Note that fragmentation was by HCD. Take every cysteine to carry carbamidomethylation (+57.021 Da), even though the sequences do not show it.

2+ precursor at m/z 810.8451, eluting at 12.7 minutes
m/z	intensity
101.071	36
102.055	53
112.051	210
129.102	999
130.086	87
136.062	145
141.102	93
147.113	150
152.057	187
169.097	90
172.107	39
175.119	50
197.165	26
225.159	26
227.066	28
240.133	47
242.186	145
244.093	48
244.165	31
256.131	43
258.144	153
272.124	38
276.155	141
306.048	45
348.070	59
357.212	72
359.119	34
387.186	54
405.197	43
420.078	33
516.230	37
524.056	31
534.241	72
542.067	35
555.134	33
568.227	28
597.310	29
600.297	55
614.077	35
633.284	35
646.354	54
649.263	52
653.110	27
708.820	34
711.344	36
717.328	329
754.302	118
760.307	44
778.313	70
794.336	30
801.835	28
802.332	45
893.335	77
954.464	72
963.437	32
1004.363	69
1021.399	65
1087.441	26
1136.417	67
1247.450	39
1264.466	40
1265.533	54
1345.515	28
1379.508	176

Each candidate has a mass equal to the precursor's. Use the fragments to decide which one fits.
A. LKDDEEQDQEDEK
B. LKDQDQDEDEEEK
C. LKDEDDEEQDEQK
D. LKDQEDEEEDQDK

Which one? B, LKDQDQDEDEEEK. Ion matches (b and y): 8 for A, 17 for B, 7 for C and 7 for D.

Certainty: confident, 99%
What each peak is: 147.113 is y1 +K, 276.155 is y2 +E, 405.197 is y3 +E, 534.241 is y4 +E, 649.263 is y5 +D, 778.313 is y6 +E, 893.335 is y7 +D, 1021.399 is y8 +Q, 1136.417 is y9 +D, 1264.466 is y10 +Q, 1379.508 is y11 +D, 754.302 is y12++ +K, 242.186 is b2 +LK, 357.212 is b3 +D, 600.297 is b5 +QD, 1087.441 is b9, 1345.515 is b11 +EE, 129.102 is y1-H2O, 130.086 is y1-NH3, 258.144 is y2-H2O, 387.186 is y3-H2O, 516.230 is y4-H2O, 760.307 is y6-H2O, 1004.363 is y8-NH3, 1247.450 is y10-NH3, 225.159 is b2-NH3, 801.835 is parent-H2O++, 802.332 is parent-NH3++, 359.119 is int. DQD, 101.071 is imm. Q, 102.055 is imm. E